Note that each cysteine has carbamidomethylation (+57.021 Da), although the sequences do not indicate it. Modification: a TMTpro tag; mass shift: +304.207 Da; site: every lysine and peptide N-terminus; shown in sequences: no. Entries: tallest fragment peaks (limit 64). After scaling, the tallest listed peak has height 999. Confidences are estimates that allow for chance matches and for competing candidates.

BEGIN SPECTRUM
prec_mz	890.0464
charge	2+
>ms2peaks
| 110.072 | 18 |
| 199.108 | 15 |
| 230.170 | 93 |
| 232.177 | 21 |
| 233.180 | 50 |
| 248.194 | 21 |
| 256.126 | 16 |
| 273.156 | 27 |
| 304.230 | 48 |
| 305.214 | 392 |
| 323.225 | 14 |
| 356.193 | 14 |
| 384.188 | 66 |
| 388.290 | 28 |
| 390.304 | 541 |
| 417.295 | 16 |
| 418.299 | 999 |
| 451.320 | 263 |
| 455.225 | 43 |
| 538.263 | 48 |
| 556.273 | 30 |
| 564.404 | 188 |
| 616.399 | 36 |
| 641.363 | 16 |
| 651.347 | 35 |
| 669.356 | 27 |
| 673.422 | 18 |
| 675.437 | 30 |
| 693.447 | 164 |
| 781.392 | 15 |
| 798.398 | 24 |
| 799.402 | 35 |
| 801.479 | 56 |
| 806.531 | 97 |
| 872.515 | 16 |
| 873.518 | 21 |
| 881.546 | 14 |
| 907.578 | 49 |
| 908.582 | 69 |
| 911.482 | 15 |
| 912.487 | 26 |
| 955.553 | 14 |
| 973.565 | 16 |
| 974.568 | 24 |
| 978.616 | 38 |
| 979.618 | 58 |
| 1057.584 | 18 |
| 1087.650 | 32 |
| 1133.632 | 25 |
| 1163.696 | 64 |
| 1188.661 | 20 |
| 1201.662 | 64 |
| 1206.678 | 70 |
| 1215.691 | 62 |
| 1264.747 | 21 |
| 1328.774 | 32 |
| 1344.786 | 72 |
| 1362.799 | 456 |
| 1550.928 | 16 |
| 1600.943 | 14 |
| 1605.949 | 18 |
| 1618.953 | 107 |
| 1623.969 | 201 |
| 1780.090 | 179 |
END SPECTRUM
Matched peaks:
199.108,internal PT
305.214,cleaved tag
384.188,internal PTGQ
390.304,a(1)
418.299,b(1)
451.320,y(1)
455.225,internal PTGQA
556.273,internal PTGQAT
564.404,y(2)
616.399,b(3)
673.422,b(4)
675.437,y(3)-H2O
693.447,y(3)
801.479,b(5)
806.531,y(4)
872.515,b(6)
907.578,y(5)
955.553,b(7)-H2O
973.565,b(7)
978.616,y(6)
1163.696,y(8)
1215.691,b(9)
1264.747,y(9)
1328.774,b(10)
Leading candidate: IPTGQATLELK
Reliability: 0.99
Formula: C68[13C]14H141N15[15N]4O23 | Calculated mass: 1778.0799 Da | Precursor error: -0.9 ppm | Explained intensity: 61% | Bond coverage: 10 of 10 | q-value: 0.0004 | Protein: Protein AHNAK2 isoform X1 (AHNAK2, A0A9F5IB33) | Species: Python bivittatus | Precursor neutral mass: 1778.078 Da | Residues whose order the peaks leave open: none

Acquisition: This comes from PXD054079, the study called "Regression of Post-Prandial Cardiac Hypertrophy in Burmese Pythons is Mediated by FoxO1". The specimen is from Python bivittatus. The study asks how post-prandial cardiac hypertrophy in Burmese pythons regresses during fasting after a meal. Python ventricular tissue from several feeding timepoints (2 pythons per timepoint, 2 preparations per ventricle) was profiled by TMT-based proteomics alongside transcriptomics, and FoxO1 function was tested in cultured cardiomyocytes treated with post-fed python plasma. Conditions of this sample: material: heart ventricle tissue; mixed: pooled feeding timepoints (TMT multiplex). Enzyme: trypsin. Instrument used: Q Exactive HF-X. The peak lists were processed by MaxQuant, which moves fragments of known charge to their 1+ m/z.